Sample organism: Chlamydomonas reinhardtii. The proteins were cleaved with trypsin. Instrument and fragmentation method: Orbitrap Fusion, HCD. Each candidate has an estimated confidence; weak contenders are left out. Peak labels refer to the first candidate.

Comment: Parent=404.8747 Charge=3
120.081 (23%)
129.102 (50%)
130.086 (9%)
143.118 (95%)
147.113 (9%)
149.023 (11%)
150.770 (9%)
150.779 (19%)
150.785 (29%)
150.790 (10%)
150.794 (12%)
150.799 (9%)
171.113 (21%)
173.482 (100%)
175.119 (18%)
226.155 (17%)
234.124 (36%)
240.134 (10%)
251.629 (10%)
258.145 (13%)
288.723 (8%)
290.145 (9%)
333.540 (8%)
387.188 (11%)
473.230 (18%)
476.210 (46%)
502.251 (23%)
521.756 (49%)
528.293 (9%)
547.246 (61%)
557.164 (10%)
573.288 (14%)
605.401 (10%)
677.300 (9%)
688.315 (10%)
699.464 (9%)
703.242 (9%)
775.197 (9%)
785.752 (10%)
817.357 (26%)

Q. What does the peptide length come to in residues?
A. 11 residues.

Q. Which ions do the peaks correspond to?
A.
147.113 → y1+ +K
502.251 → y4+ +PEE
251.629 → y4++
573.288 → y5+ +A
688.315 → y6+ +D
817.357 → y7+ +E
473.230 → y8++ +K
521.756 → y9++ +P
171.113 → b2+ +AV
129.102 → y1-H2O+
130.086 → y1-NH3+
258.145 → y2-H2O+
387.188 → y3-H2O+
143.118 → a2+

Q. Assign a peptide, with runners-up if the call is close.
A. AVPKEDAPEEK
Assignment confidence: 99%

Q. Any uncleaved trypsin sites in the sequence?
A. 1 missed: after K4.

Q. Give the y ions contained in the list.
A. y1, y4, y5, y6, y7, y8 and y9.

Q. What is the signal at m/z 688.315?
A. The peak at m/z 688.315 belongs to y6+, i.e. the last 6 residues (DAPEEK), charge 1+.

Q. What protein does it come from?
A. RRM domain-containing protein (CHLRE_07g330300v5, A0A2K3DJU4), residues 87 to 97.